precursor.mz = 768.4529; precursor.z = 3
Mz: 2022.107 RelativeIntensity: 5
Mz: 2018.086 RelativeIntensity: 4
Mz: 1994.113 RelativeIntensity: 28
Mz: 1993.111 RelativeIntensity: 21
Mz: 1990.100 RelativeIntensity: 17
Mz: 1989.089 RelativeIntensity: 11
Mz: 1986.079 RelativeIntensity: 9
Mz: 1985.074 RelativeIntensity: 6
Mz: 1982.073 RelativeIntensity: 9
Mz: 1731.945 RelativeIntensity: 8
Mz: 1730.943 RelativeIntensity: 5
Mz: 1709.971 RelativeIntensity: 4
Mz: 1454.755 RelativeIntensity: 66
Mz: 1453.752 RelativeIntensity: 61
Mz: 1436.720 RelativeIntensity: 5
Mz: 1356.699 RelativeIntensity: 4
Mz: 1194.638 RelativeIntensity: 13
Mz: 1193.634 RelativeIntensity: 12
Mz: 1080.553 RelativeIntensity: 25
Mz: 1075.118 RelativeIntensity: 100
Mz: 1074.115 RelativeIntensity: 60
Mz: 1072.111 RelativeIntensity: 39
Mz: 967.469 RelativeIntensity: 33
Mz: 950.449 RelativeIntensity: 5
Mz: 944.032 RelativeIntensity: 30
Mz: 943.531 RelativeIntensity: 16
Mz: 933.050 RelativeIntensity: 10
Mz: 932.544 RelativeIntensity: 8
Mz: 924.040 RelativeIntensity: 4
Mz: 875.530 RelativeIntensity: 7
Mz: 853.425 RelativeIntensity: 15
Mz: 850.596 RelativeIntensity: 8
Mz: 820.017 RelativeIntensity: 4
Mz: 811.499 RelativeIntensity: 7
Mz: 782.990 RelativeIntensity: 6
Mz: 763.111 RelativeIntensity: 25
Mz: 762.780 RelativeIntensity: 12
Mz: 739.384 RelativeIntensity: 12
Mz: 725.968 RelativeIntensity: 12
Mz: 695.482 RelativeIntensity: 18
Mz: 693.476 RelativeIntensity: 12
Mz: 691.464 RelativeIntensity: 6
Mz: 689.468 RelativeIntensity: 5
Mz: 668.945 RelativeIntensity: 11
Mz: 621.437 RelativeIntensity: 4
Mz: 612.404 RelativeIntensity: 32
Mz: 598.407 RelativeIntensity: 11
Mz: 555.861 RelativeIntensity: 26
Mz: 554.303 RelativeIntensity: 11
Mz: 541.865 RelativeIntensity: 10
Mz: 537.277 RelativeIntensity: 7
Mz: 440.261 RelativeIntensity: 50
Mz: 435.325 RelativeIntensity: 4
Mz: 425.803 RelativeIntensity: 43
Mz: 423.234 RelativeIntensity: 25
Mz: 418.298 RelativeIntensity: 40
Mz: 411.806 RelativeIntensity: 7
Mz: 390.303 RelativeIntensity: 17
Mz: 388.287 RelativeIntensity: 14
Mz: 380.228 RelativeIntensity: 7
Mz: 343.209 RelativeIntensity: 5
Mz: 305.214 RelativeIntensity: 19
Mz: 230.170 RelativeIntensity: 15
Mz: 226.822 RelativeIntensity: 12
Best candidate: (tmtpro)-IK(tmtpro)PYLLNNGQNPPAR
Match probability: 0.99
PTMs: a TMTpro tag on the N-terminus and a TMTpro tag on K2
Calculated monoisotopic mass: 2302.3407 Da
Matched intensity: 60%
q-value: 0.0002
Order not fixed by the main ion series: P13-R15
Identified fragments: 305.21: tag ion, 343.21: y_3, 390.30: a_1, 418.30: b_1, 423.23: y_4-17, 425.80: b_2^2, 440.26: y_4, 537.28: y_5-17, 554.30: y_5, 555.86: b_4^2, 612.40: b_5^2, 668.95: b_6^2, 725.97: b_7^2, 739.38: y_7, 762.78: prec-17^3, 763.11: prec-17^3 M+1, 782.99: b_8^2, 811.50: b_9^2, 850.60: b_2, 853.43: y_8, 875.53: b_10^2, 924.04: b_11-17^2, 932.54: b_11^2, 933.05: b_11^2 M+1, 943.53: y_14^2, 944.03: y_14^2 M+1, 950.45: y_9-17, 967.47: y_9, 1080.55: y_10, 1193.63: y_11, 1194.64: y_11 M+1, 1356.70: y_12, 1436.72: y_13-17, 1453.75: y_13, 1454.76: y_13 M+1

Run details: The digesting enzyme was trypsin. The instrument in this experiment was Orbitrap Fusion Lumos.